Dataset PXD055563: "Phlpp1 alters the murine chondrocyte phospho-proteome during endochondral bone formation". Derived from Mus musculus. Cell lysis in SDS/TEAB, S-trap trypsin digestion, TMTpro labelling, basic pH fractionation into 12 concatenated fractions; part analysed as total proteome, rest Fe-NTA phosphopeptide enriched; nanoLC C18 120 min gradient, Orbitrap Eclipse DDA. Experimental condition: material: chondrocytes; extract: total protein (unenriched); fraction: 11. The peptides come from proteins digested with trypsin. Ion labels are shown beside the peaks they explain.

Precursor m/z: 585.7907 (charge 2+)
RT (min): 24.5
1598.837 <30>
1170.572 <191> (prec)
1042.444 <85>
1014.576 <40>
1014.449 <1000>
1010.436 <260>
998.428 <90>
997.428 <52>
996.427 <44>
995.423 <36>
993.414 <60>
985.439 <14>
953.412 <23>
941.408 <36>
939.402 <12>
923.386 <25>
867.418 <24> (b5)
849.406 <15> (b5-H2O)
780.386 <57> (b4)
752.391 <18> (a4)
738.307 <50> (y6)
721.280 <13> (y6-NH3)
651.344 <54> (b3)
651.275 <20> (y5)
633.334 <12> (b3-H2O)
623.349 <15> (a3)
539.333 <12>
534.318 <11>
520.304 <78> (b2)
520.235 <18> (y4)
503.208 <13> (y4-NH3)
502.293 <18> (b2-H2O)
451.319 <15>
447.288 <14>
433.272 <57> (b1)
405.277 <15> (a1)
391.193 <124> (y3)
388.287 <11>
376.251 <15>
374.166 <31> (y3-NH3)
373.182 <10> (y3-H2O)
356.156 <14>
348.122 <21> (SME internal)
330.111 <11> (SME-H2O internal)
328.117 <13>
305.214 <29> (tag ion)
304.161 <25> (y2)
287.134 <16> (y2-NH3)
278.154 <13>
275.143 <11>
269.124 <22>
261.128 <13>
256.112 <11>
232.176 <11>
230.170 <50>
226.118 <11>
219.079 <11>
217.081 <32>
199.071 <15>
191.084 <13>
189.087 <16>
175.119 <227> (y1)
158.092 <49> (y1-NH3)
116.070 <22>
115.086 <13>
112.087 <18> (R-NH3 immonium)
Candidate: [TMTpro]-QSMESER (confidence 0.99)
Modified residues: a TMTpro tag on the N-terminus
Calculated mass: 1169.5671 Da
Error: -0.2 ppm
Bonds covered: 6 of 6
Residues the ladder does not order: none